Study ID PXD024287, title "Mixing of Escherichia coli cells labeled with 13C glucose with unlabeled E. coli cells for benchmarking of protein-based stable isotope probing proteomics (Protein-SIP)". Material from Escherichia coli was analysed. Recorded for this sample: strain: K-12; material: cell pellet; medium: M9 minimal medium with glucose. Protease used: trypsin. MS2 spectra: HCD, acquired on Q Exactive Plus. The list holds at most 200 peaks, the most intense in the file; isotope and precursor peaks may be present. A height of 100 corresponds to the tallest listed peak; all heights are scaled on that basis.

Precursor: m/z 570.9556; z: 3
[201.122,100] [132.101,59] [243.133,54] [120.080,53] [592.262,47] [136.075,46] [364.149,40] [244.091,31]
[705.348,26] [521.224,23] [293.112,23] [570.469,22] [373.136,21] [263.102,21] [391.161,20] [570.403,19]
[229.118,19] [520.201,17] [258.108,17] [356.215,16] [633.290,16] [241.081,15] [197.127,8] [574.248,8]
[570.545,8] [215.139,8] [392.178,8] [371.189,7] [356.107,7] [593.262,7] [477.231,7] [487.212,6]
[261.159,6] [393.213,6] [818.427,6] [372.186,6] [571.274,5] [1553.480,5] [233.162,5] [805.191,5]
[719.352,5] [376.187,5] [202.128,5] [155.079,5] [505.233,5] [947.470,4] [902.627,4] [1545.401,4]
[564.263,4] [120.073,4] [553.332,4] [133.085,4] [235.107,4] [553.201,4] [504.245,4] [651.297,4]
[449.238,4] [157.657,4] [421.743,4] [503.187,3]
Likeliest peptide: DLYEAILELFDQEL (99%)
Monoisotopic mass: 1709.8400 Da
Precursor mass error: +2.9 ppm
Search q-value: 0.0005
From protein: Arginine repressor (argR, P0A6D1)
Protein positions: 143-156
Organism: Escherichia coli
Assignments: 120.08 immonium F, 132.10 y1, 136.08 immonium Y, 201.12 a2, 202.13 a2 13C, 229.12 b2, 233.16 internal LF-CO, 235.11 internal FD-CO, 243.13 y2-H2O, 244.09 internal DQ, 258.11 internal QE, 261.16 internal LF, 263.10 internal FD, 293.11 internal YE, 356.22 internal ILE, 364.15 internal YEA, 371.19 y3-H2O, 373.14 internal DQE, 376.19 internal LFD, 391.16 internal FDQ, 392.18 b3, 477.23 internal LYEA, 504.25 internal LFDQ, 520.20 internal FDQE, 521.22 b4, 564.26 a5, 574.25 b5-H2O, 592.26 b5, 593.26 b5 13C, 633.29 y5-H2O, 651.30 y5, 705.35 b6, 818.43 b7, 947.47 b8